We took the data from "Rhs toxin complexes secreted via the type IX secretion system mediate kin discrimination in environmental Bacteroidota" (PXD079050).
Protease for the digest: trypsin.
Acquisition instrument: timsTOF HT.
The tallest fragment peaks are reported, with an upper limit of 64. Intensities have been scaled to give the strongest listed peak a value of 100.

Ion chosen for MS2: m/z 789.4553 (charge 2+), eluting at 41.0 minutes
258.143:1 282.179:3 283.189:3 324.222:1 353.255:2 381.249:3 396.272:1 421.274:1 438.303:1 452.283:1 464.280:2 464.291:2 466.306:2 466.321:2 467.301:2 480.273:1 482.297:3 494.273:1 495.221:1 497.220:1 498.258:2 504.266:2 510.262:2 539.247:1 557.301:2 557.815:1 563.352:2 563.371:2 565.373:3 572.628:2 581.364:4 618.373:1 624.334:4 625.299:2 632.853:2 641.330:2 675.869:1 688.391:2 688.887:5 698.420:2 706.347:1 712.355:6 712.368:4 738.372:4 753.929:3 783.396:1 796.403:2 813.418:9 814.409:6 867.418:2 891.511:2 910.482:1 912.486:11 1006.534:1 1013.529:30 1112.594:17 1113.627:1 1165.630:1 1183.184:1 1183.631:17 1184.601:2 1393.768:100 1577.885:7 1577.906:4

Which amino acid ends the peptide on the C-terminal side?
Lysine, written K.

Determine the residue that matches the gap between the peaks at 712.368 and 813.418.
Peak-to-peak difference 101.050; matches threonine (T), residue mass 101.048.

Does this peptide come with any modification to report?
Affirmative: deamidation on Q14.

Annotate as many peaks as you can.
[(504.266, "y4"), (641.330, "y5"), (712.368, "y6"), (813.418, "y7"), (912.486, "y8"), (1013.529, "y9"), (1112.594, "y10"), (1183.631, "y11"), (1393.768, "y13"), (753.929, "y14(2+)"), (282.179, "b3"), (466.306, "b5"), (565.373, "b6"), (498.258, "y9-18(2+)"), (1165.630, "y11-18"), (688.391, "y13-18(2+)"), (688.887, "y13-17(2+)"), (1577.885, "precursor"), (381.249, "internal PLAV"), (482.297, "internal PLAVT"), (495.221, "internal HDLQ[+0.9840]"), (581.364, "internal PLAVTV")]

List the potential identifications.
AIPLAVTVTAHDLQ[+0.9840]K [fairly confident, 90%]

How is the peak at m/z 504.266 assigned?
m/z 504.266 represents y4, namely the last 4 residues (DLQK), charge 1+.

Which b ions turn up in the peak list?
b3, b5 and b6.